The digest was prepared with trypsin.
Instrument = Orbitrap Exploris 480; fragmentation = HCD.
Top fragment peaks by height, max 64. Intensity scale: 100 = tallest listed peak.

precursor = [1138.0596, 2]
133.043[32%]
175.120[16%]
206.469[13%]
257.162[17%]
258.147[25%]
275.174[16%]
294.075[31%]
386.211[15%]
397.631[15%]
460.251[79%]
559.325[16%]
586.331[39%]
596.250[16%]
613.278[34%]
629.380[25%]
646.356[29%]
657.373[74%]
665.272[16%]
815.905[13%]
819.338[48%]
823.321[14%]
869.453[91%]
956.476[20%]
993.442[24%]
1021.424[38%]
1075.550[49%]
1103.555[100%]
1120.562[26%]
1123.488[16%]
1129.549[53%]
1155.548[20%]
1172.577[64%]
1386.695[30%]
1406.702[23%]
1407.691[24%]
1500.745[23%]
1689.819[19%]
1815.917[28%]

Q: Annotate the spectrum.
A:
275.174  y2
460.251  y4
559.325  y5
646.356  y6
1172.577  y10
1406.702  y12
1689.819  y15
386.211  b3
586.331  b5
657.373  b6
869.453  b8
956.476  b9
1103.555  b10
1386.695  b12
1500.745  b13
257.162  y2-H2O
258.147  y2-NH3
1155.548  y10-NH3
629.380  a6
1129.549  parent-NH3^2

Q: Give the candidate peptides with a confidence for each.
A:
1. RQTSLAPDSFPWNESVGQQK 99%

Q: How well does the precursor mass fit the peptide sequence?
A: Computed m/z 1138.0587, giving +0.8 ppm error.

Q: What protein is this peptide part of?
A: Two-component response regulator-like APRR5 (APRR5, Q6LA42), residues 171 to 190 (other genes whose proteins hold it: 3).